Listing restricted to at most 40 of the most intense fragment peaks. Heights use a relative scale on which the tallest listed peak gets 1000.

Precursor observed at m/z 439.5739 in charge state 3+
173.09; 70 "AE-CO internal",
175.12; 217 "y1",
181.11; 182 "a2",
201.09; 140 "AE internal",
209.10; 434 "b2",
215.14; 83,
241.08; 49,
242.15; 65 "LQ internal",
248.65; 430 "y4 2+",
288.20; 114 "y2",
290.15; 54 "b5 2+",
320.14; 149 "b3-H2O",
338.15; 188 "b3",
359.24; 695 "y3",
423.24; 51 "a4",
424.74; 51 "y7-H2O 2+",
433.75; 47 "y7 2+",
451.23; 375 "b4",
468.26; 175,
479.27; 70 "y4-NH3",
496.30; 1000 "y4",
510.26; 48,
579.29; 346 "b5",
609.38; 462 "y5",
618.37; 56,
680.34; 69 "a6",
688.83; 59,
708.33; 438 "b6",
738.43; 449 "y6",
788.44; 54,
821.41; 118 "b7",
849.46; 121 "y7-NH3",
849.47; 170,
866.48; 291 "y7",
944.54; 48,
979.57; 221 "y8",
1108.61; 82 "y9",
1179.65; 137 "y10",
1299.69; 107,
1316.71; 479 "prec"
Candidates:
  HAELQELHAIR | confident
Calculated mass: 1315.6997 Da; Intensity explained: 90%; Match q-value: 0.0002; Protein match: [histone H3]-trimethyl-L-lysine(4) demethylase (LOC113495873, A0A7E5VQQ5); Location: 1101-1111; Species: Trichoplusia ni; Order taken from the database: none

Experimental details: The study covers Spodoptera frugiperda and Trichoplusia ni. Sample conditions: strain: High Five; material: cells; extract: tryptic peptides, high pH reversed-phase prefractionated; method: MaxQuant Andromeda peak list, HCD FTMS. Protease used: trypsin. These are deconvoluted peaks, so an ion of higher charge, the precursor included, can appear at its 1+ m/z.